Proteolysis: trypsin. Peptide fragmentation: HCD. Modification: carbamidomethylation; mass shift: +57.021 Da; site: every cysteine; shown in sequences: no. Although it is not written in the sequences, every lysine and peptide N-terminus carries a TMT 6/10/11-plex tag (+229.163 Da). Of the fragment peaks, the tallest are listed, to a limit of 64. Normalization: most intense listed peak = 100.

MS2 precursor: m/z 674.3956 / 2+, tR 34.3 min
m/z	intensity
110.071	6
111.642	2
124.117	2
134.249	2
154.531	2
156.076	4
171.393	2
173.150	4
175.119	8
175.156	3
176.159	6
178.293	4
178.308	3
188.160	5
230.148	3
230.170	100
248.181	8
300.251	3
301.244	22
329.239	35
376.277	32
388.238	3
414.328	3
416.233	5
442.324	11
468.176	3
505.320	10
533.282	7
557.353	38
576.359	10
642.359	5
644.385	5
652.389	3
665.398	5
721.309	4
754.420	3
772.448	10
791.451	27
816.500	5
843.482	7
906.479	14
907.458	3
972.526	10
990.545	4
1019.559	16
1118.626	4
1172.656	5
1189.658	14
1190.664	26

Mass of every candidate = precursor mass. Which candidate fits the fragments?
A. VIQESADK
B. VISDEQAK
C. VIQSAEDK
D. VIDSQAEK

The answer is VIDSQAEK, option D. The matched b and y ions number 6 for A, 7 for B, 6 for C and 13 for D.

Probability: 99%
Annotation: 230.170 -> cleaved tag | 557.353 -> b3 | 329.239 -> b1 | 376.277 -> y1 | 791.451 -> y5 | 301.244 -> a1 | 1019.559 -> y7 | 906.479 -> y6 | 442.324 -> b2 | 505.320 -> y2 | 576.359 -> y3 | 772.448 -> b5 | 972.526 -> b7 | 843.482 -> b6 | 644.385 -> b4 | 665.398 -> precursor-H2O^2+ | 414.328 -> a2